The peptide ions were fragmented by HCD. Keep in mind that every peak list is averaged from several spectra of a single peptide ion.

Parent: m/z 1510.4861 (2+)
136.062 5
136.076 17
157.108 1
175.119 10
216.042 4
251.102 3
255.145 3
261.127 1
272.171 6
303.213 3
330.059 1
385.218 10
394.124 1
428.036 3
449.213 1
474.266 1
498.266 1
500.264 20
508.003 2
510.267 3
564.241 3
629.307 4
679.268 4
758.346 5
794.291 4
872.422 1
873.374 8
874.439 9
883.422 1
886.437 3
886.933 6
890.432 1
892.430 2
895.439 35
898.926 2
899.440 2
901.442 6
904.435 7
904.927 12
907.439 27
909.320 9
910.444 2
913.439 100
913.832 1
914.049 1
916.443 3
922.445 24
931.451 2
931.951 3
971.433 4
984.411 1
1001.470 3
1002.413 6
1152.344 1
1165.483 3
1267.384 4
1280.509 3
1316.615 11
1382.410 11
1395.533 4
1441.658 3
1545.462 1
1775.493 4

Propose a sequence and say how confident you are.
RYEDDDDY[Phospho]DDY[Phospho]DDYEDEEPMPR
How sure: 98%

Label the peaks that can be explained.
136.076 Imm-Y | 157.108 y1-H2O | 175.119 y1 | 216.042 Imm-Y(ph) | 255.145 y2-NH3 | 272.171 y2 | 394.124 internal-DDY | 449.213 b3 | 500.264 y4 | 564.241 b4 | 629.307 y5 | 679.268 b5 | 758.346 y6 | 794.291 b6 | 873.374 y7 | 909.320 b7 | 984.411 y8-H2O | 1002.413 y8 | 1152.344 b8 | 1165.483 y9 | 1267.384 b9 | 1280.509 y10 | 1382.410 b10 | 1395.533 y11

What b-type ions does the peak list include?
b3, b4, b5, b6, b7, b8, b9 and b10.

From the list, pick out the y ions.
y1, y2, y4, y5, y6, y7, y8, y9, y10 and y11.

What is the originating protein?
Penicillin-binding protein 1B (mrcB, P02919), residues 27 to 48.

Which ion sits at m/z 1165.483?
Peak at m/z 1165.483, assigned y9: the last 9 residues (YEDEEPMPR), charge 1+.